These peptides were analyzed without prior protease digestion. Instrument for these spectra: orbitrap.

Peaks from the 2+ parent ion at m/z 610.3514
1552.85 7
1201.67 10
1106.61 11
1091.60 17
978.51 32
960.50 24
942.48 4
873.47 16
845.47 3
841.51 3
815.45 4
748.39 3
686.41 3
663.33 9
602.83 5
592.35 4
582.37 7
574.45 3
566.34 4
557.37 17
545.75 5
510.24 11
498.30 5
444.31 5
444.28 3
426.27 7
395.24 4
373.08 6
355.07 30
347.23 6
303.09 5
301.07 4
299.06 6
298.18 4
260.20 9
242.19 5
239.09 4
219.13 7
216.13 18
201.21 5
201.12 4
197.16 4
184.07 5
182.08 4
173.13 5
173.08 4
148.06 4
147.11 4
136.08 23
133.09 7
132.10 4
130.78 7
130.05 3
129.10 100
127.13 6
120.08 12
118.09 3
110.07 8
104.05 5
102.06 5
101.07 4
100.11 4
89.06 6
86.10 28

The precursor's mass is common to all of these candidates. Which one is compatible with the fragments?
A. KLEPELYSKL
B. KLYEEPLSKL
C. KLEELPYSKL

The answer is B. Count of matched b and y ions: 8 for A, 12 for B and 8 for C.

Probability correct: 99%
Matched peaks: 86.10 [Imm-L/I], 102.06 [Imm-E], 132.10 [y1], 136.08 [Imm-Y], 242.19 [b2], 260.20 [y2], 298.18 [PLS internal], 347.23 [y3], 426.27 [PLSK internal], 557.37 [y5], 663.33 [b5], 686.41 [y6], 815.45 [y7], 845.47 [a7], 873.47 [b7], 942.48 [b8-H2O], 960.50 [b8], 978.51 [y8], 1091.60 [y9]